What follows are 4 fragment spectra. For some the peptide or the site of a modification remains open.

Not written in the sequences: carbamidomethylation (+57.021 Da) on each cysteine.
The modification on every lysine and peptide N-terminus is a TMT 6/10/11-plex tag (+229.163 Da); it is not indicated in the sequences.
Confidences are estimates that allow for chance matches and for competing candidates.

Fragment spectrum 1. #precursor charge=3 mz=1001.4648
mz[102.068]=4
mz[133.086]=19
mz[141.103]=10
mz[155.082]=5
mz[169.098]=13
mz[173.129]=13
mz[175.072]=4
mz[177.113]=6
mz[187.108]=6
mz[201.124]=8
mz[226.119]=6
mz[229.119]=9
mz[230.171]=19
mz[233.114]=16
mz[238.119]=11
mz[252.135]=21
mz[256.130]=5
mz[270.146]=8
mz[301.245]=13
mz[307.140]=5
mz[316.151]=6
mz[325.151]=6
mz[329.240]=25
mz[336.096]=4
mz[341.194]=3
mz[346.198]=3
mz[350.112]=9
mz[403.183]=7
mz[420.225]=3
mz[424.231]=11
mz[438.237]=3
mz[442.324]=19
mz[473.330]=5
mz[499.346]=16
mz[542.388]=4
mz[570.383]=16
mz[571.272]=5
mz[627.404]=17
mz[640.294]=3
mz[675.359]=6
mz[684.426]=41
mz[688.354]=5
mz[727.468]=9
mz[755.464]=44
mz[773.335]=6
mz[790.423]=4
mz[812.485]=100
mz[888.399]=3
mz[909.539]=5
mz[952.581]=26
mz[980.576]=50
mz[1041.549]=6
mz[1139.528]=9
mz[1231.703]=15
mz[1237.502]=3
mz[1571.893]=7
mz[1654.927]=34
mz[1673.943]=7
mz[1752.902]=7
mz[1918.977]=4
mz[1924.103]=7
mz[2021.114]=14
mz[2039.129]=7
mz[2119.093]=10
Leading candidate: VLGAGGAGPAPAT[+79.9663]PSRT[+79.9663]PSLS[+79.9663]PASSLDV
Chance of being right: 0.50
Next best: VLGAGGAGPAPAT[+79.9663]PSRT[+79.9663]PS[+79.9663]LSPASSLDV (0.15); VLGAGGAGPAPAT[+79.9663]PS[+79.9663]RTPSLS[+79.9663]PASSLDV (0.10); VLGAGGAGPAPAT[+79.9663]PSRTPS[+79.9663]LS[+79.9663]PASSLDV (0.05)
Fragment ions (best match):
| m/z | ion |
|---|---|
| 233.114 | y2 |
| 346.198 | y3 |
| 688.354 | y7 |
| 329.240 | b1 |
| 442.324 | b2 |
| 499.346 | b3 |
| 570.383 | b4 |
| 627.404 | b5 |
| 684.426 | b6 |
| 755.464 | b7 |
| 812.485 | b8 |
| 909.539 | b9 |
| 980.576 | b10 |
| 1231.703 | b13-H3PO4 |
| 1571.893 | b16-H3PO4 |
| 1752.902 | b17-H3PO4 |
| 301.245 | a1 |
| 542.388 | a4 |
| 727.468 | a7 |
| 952.581 | a10 |
| 141.103 | internal PA-CO |
| 155.082 | internal GP |
| 169.098 | internal PA |
| 173.129 | internal SL-CO |
| 175.072 | internal SS |
| 201.124 | internal SL |
| 226.119 | internal AGP |
| 229.119 | internal LD |
| 238.119 | internal PAS-H2O |
| 256.130 | internal PAS |
| 316.151 | internal SLD |
| 336.096 | internal S[+79.9663]PA |
| 341.194 | internal PSR |
| 350.112 | internal PAT[+79.9663] |
| 403.183 | internal SSLD |
| 571.272 | internal PASSLD |
| 230.171 | intact tag |

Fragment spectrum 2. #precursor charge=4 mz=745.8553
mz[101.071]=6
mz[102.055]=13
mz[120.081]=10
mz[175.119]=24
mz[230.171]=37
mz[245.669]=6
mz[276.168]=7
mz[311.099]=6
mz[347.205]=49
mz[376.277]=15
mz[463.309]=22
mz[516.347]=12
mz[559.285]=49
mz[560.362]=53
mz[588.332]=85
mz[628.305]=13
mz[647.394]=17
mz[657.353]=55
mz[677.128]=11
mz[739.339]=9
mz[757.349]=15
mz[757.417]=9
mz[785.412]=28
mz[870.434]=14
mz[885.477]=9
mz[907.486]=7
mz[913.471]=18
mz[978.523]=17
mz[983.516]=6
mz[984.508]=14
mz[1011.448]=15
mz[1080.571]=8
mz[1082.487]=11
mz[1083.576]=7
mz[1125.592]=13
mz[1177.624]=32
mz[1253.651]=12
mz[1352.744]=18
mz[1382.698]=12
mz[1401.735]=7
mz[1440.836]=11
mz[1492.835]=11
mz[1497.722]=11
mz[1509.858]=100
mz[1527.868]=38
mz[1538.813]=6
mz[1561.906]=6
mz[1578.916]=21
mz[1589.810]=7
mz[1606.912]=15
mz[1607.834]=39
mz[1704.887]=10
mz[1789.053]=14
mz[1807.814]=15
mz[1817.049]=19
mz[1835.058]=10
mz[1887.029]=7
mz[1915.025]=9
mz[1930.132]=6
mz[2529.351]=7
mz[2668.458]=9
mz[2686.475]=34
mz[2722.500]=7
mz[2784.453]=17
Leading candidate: RSDS[+79.9663]QQAVKS[+79.9663]PPLLES[+79.9663]PDATR
Chance of being right: 0.95
Precursor error: +0.3 ppm | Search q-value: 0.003
Fragment ions:
| m/z | ion |
|---|---|
| 175.119 | y1 |
| 276.168 | y2 |
| 347.205 | y3 |
| 559.285 | y5 |
| 588.332 | b3 |
| 1011.448 | b6 |
| 1082.487 | b7 |
| 1538.813 | b9 |
| 628.305 | y6-H3PO4 |
| 757.349 | y7-H3PO4 |
| 870.434 | y8-H3PO4 |
| 983.516 | y9-H3PO4 |
| 1080.571 | y10-H3PO4 |
| 1177.624 | y11-H3PO4 |
| 657.353 | b4-H3PO4 |
| 785.412 | b5-H3PO4 |
| 913.471 | b6-H3PO4 |
| 984.508 | b7-H3PO4 |
| 1083.576 | b8-H3PO4 |
| 1440.836 | b9-H3PO4 |
| 1607.834 | b10-H3PO4 |
| 1704.887 | b11-H3PO4 |
| 1915.025 | b13-H3PO4 |
| 101.071 | immonium Q |
| 102.055 | immonium E |
| 230.171 | intact tag |

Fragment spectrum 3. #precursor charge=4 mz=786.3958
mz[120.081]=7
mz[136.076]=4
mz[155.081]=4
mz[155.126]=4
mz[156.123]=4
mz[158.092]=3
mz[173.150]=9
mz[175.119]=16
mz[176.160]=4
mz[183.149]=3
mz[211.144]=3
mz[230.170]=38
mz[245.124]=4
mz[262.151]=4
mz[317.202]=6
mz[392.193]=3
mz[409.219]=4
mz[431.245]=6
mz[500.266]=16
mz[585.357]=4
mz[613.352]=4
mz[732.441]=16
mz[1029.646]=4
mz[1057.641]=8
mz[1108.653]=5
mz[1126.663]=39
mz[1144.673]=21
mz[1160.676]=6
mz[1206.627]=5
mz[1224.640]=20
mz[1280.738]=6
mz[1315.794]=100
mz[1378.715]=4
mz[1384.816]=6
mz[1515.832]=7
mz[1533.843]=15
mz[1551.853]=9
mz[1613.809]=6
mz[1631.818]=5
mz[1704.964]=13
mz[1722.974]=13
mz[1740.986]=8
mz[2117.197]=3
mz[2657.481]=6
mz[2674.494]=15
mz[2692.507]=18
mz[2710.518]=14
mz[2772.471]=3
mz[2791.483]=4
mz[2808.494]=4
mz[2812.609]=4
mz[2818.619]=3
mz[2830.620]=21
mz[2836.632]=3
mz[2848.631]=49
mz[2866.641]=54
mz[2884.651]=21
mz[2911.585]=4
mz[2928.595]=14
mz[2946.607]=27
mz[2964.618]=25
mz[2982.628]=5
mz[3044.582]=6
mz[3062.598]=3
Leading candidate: SNS[+79.9663]ISKS[+79.9663]PGPSS[+79.9663]PKEPLLFSR
Chance of being right: 0.85
Next best: SNSIS[+79.9663]KS[+79.9663]PGPSS[+79.9663]PKEPLLFSR (0.05)
Precursor error: +0.6 ppm
Fragment ions (best match):
| m/z | ion |
|---|---|
| 175.119 | y1 |
| 262.151 | y2 |
| 409.219 | y3 |
| 732.441 | y6 |
| 1315.794 | y9 |
| 317.202 | b1 |
| 431.245 | b2 |
| 158.092 | y1-NH3 |
| 245.124 | y2-NH3 |
| 392.193 | y3-NH3 |
| 1384.816 | y10-H3PO4 |
| 1722.974 | y14-H3PO4 |
| 500.266 | b3-H3PO4 |
| 613.352 | b4-H3PO4 |
| 1057.641 | b6-H3PO4 |
| 1224.640 | b7-H3PO4 |
| 1378.715 | b9-H3PO4 |
| 120.081 | immonium F |
| 230.170 | intact tag |

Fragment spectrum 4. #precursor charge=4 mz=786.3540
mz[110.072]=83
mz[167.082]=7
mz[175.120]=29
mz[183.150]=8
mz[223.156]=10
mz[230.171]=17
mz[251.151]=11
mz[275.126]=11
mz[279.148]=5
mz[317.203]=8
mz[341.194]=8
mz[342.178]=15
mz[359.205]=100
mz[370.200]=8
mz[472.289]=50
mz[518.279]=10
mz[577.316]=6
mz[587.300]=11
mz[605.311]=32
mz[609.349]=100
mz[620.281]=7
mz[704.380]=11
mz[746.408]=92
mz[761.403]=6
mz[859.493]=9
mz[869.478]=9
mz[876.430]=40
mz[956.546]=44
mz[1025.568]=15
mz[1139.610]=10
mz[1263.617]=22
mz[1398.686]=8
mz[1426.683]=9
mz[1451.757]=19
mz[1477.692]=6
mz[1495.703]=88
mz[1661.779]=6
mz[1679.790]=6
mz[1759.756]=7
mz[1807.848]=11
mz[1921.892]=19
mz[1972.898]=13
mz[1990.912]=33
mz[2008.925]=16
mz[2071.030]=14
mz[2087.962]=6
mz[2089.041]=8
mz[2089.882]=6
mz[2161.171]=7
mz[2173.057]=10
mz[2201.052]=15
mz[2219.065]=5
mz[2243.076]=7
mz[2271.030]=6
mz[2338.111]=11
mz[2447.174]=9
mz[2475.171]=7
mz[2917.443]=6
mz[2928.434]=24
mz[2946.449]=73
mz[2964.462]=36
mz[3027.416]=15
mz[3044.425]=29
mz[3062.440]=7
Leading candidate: SGSGSVGN[+0.9840]GS[+79.9663]SRYSPS[+79.9663]QNSPIHHIPSR
Chance of being right: 0.90
Precursor error: -0.0 ppm
Fragment ions:
| m/z | ion |
|---|---|
| 175.120 | y1 |
| 359.205 | y3 |
| 472.289 | y4 |
| 609.349 | y5 |
| 746.408 | y6 |
| 859.493 | y7 |
| 956.546 | y8 |
| 317.203 | b1 |
| 518.279 | b4 |
| 605.311 | b5 |
| 704.380 | b6 |
| 761.403 | b7 |
| 876.430 | b8 |
| 341.194 | y3-H2O |
| 342.178 | y3-NH3 |
| 1025.568 | y9-H2O |
| 1139.610 | y10-H2O |
| 1451.757 | y13-H3PO4 |
| 587.300 | b5-H2O |
| 1495.703 | b14-H3PO4 |
| 1759.756 | b16-H3PO4 |
| 577.316 | a5 |
| 223.156 | internal IH-CO |
| 251.151 | internal IH |
| 275.126 | internal HH |
| 110.072 | immonium H |
| 230.171 | intact tag |

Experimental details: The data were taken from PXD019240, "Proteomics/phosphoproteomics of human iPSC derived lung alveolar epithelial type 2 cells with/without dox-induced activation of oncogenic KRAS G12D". The material is from Homo sapiens. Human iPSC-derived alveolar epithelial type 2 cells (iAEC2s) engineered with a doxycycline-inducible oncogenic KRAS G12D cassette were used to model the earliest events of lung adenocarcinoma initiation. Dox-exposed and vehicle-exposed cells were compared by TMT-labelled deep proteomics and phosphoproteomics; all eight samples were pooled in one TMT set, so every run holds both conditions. Protease used: trypsin. MS/MS acquired on Q Exactive HF-X. Fragment m/z values are singly charged equivalents where a charge could be assigned, and as recorded otherwise.